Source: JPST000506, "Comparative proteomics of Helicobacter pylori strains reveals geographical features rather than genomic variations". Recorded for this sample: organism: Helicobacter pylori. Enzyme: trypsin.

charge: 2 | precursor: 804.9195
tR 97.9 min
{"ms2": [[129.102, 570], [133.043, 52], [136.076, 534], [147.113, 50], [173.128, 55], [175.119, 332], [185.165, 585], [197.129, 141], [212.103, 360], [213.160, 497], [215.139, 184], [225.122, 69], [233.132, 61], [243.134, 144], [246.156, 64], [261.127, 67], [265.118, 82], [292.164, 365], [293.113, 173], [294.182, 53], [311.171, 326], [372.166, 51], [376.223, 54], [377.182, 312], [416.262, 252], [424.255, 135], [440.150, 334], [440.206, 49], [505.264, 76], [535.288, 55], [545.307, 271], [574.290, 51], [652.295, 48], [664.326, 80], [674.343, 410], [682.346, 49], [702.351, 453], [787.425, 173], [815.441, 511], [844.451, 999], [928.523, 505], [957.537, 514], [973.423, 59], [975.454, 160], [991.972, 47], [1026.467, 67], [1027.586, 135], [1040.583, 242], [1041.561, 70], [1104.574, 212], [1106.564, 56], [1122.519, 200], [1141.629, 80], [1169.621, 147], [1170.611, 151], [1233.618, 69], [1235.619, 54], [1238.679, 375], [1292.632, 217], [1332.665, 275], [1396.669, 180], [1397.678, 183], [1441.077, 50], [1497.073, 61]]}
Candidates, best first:
1. IVYEM[+15.9949]LGIEEGLAR 99%
Molecular formula: C71H117N17O23S | Protein match: Large ribosomal subunit protein uL16 (rplP, P56041) | Protein's organism: Helicobacter pylori | Precursor neutral mass: 1607.824 Da
Fragment ions: immonium Y at 136.076; y1 at 175.119; a2 at 185.165; b2 at 213.160; y2 at 246.156; b3 at 376.223; y4 at 416.262; int YEM[+15.9949] at 440.150; b4 at 505.264; y5 at 545.307; b5 at 652.295; y6 at 674.343; y7 at 787.425; y8 at 844.451; y9 at 957.537; y10 at 1104.574; y11-CH4SO at 1169.621; y11 at 1233.618; y12 at 1396.669; y12 iso1 at 1397.678
Probably co-isolated: ELEPNVILGANGIDR (2+, m/z 805.43): b2 at 243.134; y5 at 574.290; y7 at 702.351; y8 at 815.441; y9 at 928.523; y10 at 1027.586; y11 at 1141.629; y12 at 1238.679